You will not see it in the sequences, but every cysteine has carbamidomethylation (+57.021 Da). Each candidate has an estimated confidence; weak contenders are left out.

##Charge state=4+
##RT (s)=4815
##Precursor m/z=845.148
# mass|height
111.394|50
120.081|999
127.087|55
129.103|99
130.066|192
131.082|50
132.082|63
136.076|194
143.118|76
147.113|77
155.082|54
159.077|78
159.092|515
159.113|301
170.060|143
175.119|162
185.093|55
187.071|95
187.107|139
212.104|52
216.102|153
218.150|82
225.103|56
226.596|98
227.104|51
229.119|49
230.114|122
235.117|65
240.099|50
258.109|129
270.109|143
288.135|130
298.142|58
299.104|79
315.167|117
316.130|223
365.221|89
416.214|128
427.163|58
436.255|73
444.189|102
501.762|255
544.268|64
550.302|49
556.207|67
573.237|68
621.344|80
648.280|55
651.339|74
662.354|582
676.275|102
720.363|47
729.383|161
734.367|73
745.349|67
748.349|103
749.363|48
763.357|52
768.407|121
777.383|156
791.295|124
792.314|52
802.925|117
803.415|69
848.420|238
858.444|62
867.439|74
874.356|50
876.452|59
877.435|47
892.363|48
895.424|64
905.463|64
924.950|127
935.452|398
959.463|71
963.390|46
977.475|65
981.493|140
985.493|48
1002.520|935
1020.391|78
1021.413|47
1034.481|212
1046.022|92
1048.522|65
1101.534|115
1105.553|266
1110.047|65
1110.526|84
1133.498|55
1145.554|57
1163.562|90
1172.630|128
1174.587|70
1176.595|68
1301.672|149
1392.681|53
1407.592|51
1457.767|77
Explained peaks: immonium F 120.081 | y6 662.354 | immonium W 159.092 | y9 935.452 | a2 159.113 | y11 1105.553 | y8 848.420 | y20(2+) 1034.481 | immonium Y 136.076 | y7 777.383 | int(PGD) 270.109 | b2 187.107 | b4 416.214 | int(QT) 230.114 | b3 315.167 | int(PGDYGW) 676.275 | y1-H2O 129.103 | int(GE) 187.071 | b11 1163.562 | y3 365.221 | y2 218.150 | int(TG) 159.077 | y1 147.113 | y4 436.255 | y12 1176.595 | b7-H2O 745.349 | y10 1048.522 | y11-H2O(2+) 544.268 | b8-H2O 858.444 | b8 876.452 | b3-NH3 298.142 | b11-H2O 1145.554 | int(PS) 185.093 | int(PG-CO) 127.087 | int(PG) 155.082 | y14 1392.681 | b7 763.357 | int(QT-H2O) 212.104 | int(PE) 227.104 | int(TG-CO) 131.082
Candidate sequences:
1. SVQTPSYLTGEFPGDYGWDTAGLSADPEAFAK - firm, 99%
Modifications: none
Bond coverage: 19 of 31
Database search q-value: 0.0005
Protein: Chlorophyll a-b binding protein 3, chloroplastic (LHCB3, Q9S7M0)
Species: Arabidopsis thaliana
Measured neutral mass: 3376.563 Da
Cleavage: one end was not made by the enzyme

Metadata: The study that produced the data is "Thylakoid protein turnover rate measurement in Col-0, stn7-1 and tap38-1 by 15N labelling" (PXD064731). The sample was obtained from Arabidopsis thaliana. Sample details: strain: Col-0; genotype: wild type; treatment: 15N metabolic labelling. Enzyme: trypsin. The fragmentation method was HCD, and the measurements were made on Orbitrap Exploris 240.